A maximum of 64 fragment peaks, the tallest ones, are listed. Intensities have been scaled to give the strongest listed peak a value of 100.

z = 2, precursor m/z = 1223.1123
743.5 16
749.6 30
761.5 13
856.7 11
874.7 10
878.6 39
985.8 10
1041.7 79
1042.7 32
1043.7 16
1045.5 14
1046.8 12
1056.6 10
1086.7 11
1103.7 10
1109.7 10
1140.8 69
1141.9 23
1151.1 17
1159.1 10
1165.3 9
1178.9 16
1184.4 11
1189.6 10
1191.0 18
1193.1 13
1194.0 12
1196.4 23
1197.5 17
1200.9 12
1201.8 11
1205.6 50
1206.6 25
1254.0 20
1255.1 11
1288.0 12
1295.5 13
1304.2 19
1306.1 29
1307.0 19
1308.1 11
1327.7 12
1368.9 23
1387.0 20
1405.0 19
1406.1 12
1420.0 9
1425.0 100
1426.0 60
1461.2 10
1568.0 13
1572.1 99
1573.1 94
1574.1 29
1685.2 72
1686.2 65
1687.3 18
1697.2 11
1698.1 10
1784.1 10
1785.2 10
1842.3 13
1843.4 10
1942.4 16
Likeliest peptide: VSSTETGVIFGNIVYESTSALDR
Confidence: secure
Other candidates: n/a
Molecular formula: C106H169N27O39 | Monoisotopic mass: 2444.2071 Da | Error: +1.2 ppm | Share of listed intensity explained: 66% | Backbone bonds with an ion: 9 of 22 | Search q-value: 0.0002 | Observed mass: 2444.210 Da
Annotated peaks: 749.6 -> y7; 878.6 -> y8; 1041.7 -> y9; 1140.8 -> y10; 1254.0 -> y11; 1425.0 -> y13; 1572.1 -> y14; 1685.2 -> y15; 1942.4 -> y18; 761.5 -> b8; 874.7 -> b9; 1306.1 -> b13; 1405.0 -> b14; 1568.0 -> b15; 1697.2 -> b16; 743.5 -> b8-H2O; 856.7 -> b9-H2O; 1288.0 -> b13-H2O; 1387.0 -> b14-H2O; 1784.1 -> y16 or b17; 1042.7 -> y9 M+1; 1141.9 -> y10 M+1; 1255.1 -> y11 M+1; 1307.0 -> b13 M+1; 1406.1 -> b14 M+1; 1426.0 -> y13 M+1; 1573.1 -> y14 M+1; 1686.2 -> y15 M+1; 1698.1 -> b16 M+1

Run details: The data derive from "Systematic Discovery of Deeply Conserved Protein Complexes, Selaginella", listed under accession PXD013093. Organism of origin: Selaginella moellendorffii. Recorded for this sample: run type: fraction series; material: green tissue; extract: native protein extract, size exclusion chromatography; fraction: SEC fraction 12. The digesting enzyme was trypsin. The data come from Orbitrap Fusion Lumos. Expect fragment mass errors of up to 0.5 m/z.